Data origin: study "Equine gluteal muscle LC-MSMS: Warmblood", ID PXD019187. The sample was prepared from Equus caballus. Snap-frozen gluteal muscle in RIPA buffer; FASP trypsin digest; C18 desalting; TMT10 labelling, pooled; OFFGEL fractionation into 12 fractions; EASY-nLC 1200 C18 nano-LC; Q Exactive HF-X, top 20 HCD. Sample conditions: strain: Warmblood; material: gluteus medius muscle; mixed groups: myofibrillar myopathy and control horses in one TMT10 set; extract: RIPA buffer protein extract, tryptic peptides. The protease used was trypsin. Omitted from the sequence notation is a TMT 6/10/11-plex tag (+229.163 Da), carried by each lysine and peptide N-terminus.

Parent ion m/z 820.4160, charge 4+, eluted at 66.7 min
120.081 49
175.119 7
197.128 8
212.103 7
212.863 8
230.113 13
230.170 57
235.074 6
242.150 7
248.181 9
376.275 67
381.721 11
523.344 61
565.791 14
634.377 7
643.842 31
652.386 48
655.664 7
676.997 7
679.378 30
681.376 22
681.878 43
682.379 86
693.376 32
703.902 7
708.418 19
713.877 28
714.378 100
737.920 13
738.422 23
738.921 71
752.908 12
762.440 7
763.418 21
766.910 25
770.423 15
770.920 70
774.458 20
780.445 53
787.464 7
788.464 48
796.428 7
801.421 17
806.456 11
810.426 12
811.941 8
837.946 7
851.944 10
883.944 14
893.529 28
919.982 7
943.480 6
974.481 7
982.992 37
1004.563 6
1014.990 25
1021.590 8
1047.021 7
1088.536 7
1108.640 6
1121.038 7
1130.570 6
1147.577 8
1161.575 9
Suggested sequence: RRAAAEGGSSNVFSM(+15.99)FDQTQIQEFK
ID confidence: 99%
Alternative assignments: none
Formula: C136[13C]8H226N38[15N]2O45S; Calculated monoisotopic mass: 3277.6556 Da; Error: -6.3 ppm; Matched intensity: 42%; Cleavages seen: 12 of 24; Protein: Myosin light chain 11 (MYL11, A0A9L0RRT1); Neutral mass: 3277.635 Da; Residues the ladder does not order: R1-N11, F16-D17, Q18-T19
Ions assigned: imm. F at 120.081; cleaved tag at 230.170; y1 at 376.275; y4-18^2 at 381.721; y2 at 523.344; y3-18 at 634.377; b11^2 at 643.842; y3 at 652.386; b17^3 at 676.997; b12^2 at 693.376; y4-18 at 762.440; y4-17 at 763.418; b13^2 at 766.910; y4 at 780.445; b14-18^2 at 801.421; b14^2 at 810.426; b15^2 at 883.944; y5 at 893.529; y6-17 at 1004.563; b17^2 at 1014.990; y6 at 1021.590; y16-18^2 at 1088.536; b19-17^2 at 1121.038